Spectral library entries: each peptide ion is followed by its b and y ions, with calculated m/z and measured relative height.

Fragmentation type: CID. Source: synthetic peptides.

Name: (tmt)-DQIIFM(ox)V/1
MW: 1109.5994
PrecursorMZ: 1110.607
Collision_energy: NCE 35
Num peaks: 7
345.197 8 b1
473.256 26 b2
586.340 59 b3
699.424 100 b4
766.417 4 y6
846.492 94 b5
993.528 52 b6

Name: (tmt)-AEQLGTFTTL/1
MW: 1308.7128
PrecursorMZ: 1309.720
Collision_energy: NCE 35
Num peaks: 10
430.250 15 b2
558.308 50 b3
671.393 61 b4
728.414 39 b5
829.462 76 b6
880.477 3 y8
976.530 96 b7
1009.520 3 y9
1077.578 100 b8
1178.625 74 b9

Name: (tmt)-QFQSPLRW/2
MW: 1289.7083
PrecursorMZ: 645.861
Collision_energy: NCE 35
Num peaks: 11
358.229 21 b1
361.198 3 y2
505.297 12 b2
543.817 100 b7 2+
571.335 12 y4
633.356 24 b3
658.367 12 y5
720.388 41 b4
786.426 12 y6
930.525 21 b6
933.494 29 y7